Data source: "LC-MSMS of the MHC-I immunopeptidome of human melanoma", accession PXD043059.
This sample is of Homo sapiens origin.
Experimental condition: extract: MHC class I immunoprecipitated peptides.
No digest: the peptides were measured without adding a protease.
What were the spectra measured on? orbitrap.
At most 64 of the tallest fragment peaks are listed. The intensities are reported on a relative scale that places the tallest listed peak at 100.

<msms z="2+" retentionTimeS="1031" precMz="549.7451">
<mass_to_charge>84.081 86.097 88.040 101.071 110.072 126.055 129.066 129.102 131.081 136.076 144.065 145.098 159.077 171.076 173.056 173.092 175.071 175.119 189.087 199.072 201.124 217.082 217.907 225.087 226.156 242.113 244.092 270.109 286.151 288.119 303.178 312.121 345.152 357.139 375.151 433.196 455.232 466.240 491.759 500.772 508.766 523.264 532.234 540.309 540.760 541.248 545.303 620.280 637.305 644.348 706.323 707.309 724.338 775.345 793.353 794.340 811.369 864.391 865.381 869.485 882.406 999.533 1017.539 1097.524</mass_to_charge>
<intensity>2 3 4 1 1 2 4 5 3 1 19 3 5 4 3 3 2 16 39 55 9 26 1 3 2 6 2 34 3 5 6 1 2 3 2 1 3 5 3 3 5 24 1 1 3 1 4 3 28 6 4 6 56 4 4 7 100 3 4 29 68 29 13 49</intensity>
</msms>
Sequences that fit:
#1 DTASSNGYQR - 0.99
Modified residues: none
Formula: C43H67N15O19
Mass error: +1.7 ppm
Bond coverage: 8 of 9
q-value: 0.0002
Organism: Homo sapiens
Observed mass: 1097.476 Da
Peak labels: 88.040 is a1, 101.071 is Q immonium, 131.081 is internal AS-28, 136.076 is Y immonium, 145.098 is internal TA-28, 159.077 is internal AS, 173.092 is internal TA, 175.071 is internal SS, 175.119 is y1, 189.087 is a2, 199.072 is b2-18, 217.082 is b2, 270.109 is b3-18, 286.151 is y2-17, 288.119 is b3, 303.178 is y2, 357.139 is b4-18, 375.151 is b4, 433.196 is y8-17^2+, 466.240 is y3, 523.264 is y4, 620.280 is y5-17, 637.305 is y5, 706.323 is y6-18, 707.309 is y6-17, 724.338 is y6, 793.353 is y7-18, 794.340 is y7-17, 811.369 is y7, 864.391 is y8-18, 865.381 is y8-17, 882.406 is y8